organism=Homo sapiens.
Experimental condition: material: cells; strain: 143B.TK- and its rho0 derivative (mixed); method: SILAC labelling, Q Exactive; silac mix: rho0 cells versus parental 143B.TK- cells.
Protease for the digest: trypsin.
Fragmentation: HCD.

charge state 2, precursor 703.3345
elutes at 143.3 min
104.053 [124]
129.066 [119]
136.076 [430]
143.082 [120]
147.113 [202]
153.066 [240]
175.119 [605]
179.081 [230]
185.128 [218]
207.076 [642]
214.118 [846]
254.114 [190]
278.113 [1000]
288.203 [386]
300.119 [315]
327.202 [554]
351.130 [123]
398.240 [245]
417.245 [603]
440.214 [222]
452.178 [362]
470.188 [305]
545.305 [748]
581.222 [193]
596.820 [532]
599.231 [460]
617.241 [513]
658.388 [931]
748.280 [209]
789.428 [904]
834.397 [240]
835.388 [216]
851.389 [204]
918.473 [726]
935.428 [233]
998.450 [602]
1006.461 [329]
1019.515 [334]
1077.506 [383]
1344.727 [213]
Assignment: (-17.03)-QTSSTEMLQEIR
Assignment confidence: 0.99
Modifications: cyclisation to pyroglutamate on the N-terminus
Backbone bonds with an ion: 9 of 11
Observed mass: 1404.654 Da
Annotation:
m/z 175.12: y1
m/z 288.20: y2
m/z 417.25: y3
m/z 545.31: y4
m/z 658.39: y5
m/z 789.43: y6
m/z 918.47: y7
m/z 1019.52: y8
m/z 300.12: b3
m/z 617.24: b6
m/z 748.28: b7
m/z 470.19: b5-18
m/z 599.23: b6-18
m/z 104.05: imm. M